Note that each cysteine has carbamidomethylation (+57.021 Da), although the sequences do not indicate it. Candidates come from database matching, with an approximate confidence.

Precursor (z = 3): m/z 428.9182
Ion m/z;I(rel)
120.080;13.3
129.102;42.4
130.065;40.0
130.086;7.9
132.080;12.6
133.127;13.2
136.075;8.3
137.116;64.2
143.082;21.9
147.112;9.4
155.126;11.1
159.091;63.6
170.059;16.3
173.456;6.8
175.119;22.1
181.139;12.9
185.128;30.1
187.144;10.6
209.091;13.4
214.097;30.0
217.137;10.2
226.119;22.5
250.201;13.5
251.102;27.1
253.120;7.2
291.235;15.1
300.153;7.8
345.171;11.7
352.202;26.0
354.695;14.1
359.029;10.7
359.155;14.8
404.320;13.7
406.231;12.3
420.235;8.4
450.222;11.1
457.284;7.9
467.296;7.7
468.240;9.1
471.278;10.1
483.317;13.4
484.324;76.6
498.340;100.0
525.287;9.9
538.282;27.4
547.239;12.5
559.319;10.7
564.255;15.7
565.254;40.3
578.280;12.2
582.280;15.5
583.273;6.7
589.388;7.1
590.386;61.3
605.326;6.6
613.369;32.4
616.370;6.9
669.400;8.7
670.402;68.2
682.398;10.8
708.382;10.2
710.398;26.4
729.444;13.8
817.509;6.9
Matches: {"K[+8.0142]AMENIGELK[+8.0142]K[+8.0142]": "80%", "anything else": "20%"}
Neutral mass: 1283.733 Da
Assignments: 155.126: y1 +K[+8.0142] | 291.235: y2 +K[+8.0142] | 404.320: y3 +L | 590.386: y5 +GE | 817.509: y7 +NI | 468.240: b4 | 582.280: b5 +N | 137.116: y1-H2O | 450.222: b4-H2O | 565.254: b5-NH3

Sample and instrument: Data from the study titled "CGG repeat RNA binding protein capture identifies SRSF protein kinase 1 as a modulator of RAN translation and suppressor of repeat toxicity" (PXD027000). Sample organism: Homo sapiens. Triplex SILAC HEK293T, PP7-tagged RNA baits captured with PCP-3xFLAG on M2 FLAG beads; on-bead DTT reduction and trypsin digestion; 50 cm PepMap C18 nano-LC, 180 min gradient; Orbitrap Fusion. Sample conditions: strain: HEK293T; material: cells; extract: FLAG pull-down of PP7-tagged RNA. The peptides come from proteins digested with trypsin. The instrument in this experiment was Orbitrap Fusion; ions were fragmented by HCD.